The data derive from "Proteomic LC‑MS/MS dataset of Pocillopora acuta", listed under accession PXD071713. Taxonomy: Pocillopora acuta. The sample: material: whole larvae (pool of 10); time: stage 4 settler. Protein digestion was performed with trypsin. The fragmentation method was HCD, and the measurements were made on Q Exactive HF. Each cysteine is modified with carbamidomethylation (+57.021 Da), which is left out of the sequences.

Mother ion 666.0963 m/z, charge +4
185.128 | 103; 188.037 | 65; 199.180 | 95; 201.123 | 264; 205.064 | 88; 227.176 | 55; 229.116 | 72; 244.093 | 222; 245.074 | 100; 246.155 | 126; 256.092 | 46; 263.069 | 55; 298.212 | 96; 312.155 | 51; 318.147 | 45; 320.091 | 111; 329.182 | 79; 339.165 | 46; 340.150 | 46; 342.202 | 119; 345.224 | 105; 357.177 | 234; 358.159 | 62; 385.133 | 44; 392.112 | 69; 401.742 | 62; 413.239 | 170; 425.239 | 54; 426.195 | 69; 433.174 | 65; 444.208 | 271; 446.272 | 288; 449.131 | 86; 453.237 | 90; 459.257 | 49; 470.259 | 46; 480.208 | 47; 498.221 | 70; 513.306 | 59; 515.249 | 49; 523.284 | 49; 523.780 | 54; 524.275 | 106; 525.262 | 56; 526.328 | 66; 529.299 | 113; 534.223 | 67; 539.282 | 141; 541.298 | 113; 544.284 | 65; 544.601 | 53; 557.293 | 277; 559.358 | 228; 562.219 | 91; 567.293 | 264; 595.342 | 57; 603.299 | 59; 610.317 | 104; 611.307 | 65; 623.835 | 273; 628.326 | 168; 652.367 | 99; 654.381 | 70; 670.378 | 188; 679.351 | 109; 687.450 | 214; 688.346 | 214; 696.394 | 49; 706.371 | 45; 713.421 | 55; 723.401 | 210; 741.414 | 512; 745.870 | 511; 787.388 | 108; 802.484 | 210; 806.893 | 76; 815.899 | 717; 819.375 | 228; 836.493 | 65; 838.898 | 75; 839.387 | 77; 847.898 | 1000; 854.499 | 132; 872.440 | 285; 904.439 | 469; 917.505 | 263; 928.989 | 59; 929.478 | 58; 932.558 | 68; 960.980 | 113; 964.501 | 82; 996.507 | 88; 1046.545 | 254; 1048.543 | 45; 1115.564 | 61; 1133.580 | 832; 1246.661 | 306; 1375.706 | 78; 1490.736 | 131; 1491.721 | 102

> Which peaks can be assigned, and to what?
185.13 -> int IA, 199.18 -> int II-CO, 201.12 -> b2, 205.06 -> int GM(ox), 227.18 -> int II, 244.09 -> int QD, 245.07 -> int DE, 246.16 -> y2, 263.07 -> int M(ox)D, 298.21 -> int IIA, 312.16 -> b3-NH3, 318.15 -> int LGM(ox), 320.09 -> int GM(ox)D, 329.18 -> b3, 340.15 -> int DEL-H2O, 342.20 -> int DII, 345.22 -> y3, 357.18 -> int LQD, 358.16 -> int DEL, 392.11 -> int M(ox)DE, 401.74 -> y7^2+, 413.24 -> int DIIA, 426.20 -> b4-H2O, 433.17 -> int LGM(ox)D, 444.21 -> b4, 446.27 -> y4, 449.13 -> int GM(ox)DE, 459.26 -> y8^2+, 470.26 -> int LQDI, 523.78 -> y9^2+, 529.30 -> a5, 539.28 -> b5-H2O, 557.29 -> b5, 559.36 -> y5, 567.29 -> y10^2+, 603.30 -> y16^3+, 623.84 -> y11^2+, 652.37 -> b6-H2O, 670.38 -> b6, 679.35 -> y12-H2O^2+, 687.45 -> y6, 713.42 -> a7, 723.40 -> b7-H2O, 741.41 -> b7, 745.87 -> y13^2+, 802.48 -> y7, 815.90 -> y15-CH4SO^2+, 836.49 -> b8-H2O, 838.90 -> y15-H2O^2+, 839.39 -> y15-NH3^2+, 847.90 -> y15^2+, 854.50 -> b8, 872.44 -> y16-CH4SO^2+, 904.44 -> y16^2+, 917.51 -> y8, 928.99 -> y17-CH4SO^2+, 960.98 -> y17^2+, 964.50 -> y18-CH4SO^2+, 996.51 -> y18^2+, 1046.55 -> y9, 1115.56 -> y10-H2O, 1133.58 -> y10, 1246.66 -> y11, 1375.71 -> y12, 1490.74 -> y13

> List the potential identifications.
- SLQDIIAILGM(ox)DELSEDDKLTVAR (firm, 99%)

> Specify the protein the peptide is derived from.
ATP synthase subunit beta (pdam_00005794, A0A3M6UVD6, Pocillopora damicornis), residues 447 to 470; the same sequence is also encoded elsewhere (other genes: 1).